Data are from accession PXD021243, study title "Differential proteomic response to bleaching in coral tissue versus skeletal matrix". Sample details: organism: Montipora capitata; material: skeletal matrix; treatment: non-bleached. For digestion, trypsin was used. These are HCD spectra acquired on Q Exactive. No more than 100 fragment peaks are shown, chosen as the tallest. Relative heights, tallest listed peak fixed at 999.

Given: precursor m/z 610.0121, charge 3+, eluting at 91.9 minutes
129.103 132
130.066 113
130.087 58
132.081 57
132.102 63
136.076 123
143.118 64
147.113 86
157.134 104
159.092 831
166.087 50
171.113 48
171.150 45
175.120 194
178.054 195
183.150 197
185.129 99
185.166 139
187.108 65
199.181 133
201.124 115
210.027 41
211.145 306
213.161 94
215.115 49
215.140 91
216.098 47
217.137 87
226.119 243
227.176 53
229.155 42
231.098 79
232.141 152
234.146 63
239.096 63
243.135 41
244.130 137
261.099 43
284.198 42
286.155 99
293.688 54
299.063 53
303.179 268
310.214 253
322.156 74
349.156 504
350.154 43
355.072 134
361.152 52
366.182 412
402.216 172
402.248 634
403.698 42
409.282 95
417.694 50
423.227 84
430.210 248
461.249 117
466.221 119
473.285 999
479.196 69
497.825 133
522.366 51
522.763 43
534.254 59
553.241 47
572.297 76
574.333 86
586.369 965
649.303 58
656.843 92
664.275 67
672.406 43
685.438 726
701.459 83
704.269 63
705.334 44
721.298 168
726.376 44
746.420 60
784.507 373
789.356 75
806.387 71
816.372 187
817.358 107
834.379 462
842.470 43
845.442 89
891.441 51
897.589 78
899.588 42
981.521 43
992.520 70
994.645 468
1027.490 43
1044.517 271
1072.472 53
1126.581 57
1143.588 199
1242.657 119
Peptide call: WYEGQGVPLIVIAVAGR (tentative, 40%); or WYEGQGVPLVIIAVAGR (doubtful, 35%)
The order of two neighbouring residues is in doubt.
Neutral mass: 1827.014 Da
Fragment assignments (best match): 136.076 imm(Y), 159.092 imm(W), 175.120 y1, 215.115 y2-NH3, 232.141 y2, 284.198 int(VIA), 286.155 y3-NH3, 293.688 y6 2+, 303.179 y3, 310.214 int(VPL), 322.156 a2, 350.154 b2, 402.248 y4, 473.285 y5, 479.196 b3, 586.369 y6, 664.275 b5, 685.438 y7, 704.269 b6-NH3, 721.298 b6, 1143.588 b10, 1242.657 b11